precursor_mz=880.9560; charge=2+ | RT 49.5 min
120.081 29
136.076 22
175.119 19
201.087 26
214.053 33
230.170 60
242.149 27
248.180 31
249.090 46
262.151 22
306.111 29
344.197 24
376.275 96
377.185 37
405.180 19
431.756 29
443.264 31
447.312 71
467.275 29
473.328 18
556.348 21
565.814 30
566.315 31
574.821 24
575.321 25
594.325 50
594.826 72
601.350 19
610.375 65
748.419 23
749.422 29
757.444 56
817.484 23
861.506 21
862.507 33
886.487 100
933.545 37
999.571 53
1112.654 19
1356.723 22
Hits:
1. TM[Oxidation]GVDELIEFYAK[TMT6plex] - 99%
Modifications: oxidation on M2 and a TMT 6/10/11-plex tag on K13
Elemental formula: C77[13C]4H126N15[15N]O25S
Calculated mass: 1759.8905 Da
Matched intensity: 50%
Cleavages seen: 10 of 12
Source protein: Enolase (eno, A0A6P1ZJP1)
Position in protein: 262-274
Organism: Oceanidesulfovibrio marinus
Measured neutral mass: 1759.897 Da
Ions assigned:
| m/z | ion |
|---|---|
| 120.081 | imm(F) |
| 136.076 | imm(Y) |
| 230.170 | intact tag |
| 249.090 | b2 |
| 306.111 | b3 |
| 376.275 | y1 |
| 377.185 | a4 |
| 405.180 | b4 |
| 447.312 | y2 |
| 610.375 | y3 |
| 757.444 | y4 |
| 886.487 | y5 |
| 999.571 | y6 |
| 1112.654 | y7 |
| 1356.723 | y9 |

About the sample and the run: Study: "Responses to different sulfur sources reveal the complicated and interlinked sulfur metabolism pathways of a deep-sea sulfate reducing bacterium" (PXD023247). The sample was prepared from Oceanidesulfovibrio marinus. The sample: run type: fraction series; strain: CS1; material: cells. Peptides were produced with trypsin as the protease. The instrument was Q Exactive Plus, and the fragmentation method was HCD.